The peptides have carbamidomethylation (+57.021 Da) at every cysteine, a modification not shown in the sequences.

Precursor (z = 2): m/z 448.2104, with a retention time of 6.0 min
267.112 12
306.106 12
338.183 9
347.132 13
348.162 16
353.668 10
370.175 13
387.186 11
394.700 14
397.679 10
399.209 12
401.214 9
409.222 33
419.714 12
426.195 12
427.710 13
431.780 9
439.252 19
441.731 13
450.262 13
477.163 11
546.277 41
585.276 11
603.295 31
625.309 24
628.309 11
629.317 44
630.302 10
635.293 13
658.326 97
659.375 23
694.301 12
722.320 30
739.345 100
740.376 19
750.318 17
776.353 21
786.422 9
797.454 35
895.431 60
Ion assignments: 338.18: y2; 397.68: y6^2+; 409.22: y3; 546.28: y4; 629.32: y5-CH4SO; 776.35: y6-H2O
Best match: TTM[Oxidation]HAYR, 90%
Chemical formula: C37H58N12O12S | Monoisotopic mass: 894.4018 Da | Mass error: +5.0 ppm | Matched intensity: 18% | Bond coverage: 4 of 6 | Taxon: Caulobacter vibrioides | Measured neutral mass: 894.406 Da | Order not fixed by the main ion series: T2-M3, Y6-R7

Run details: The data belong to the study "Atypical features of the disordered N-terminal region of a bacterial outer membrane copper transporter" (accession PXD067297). The biological source of the sample is Caulobacter vibrioides NA1000. Recorded for this sample: strain: NA1000; medium: PYE. Protease for the digest: trypsin. The peptides were measured on timsTOF Pro.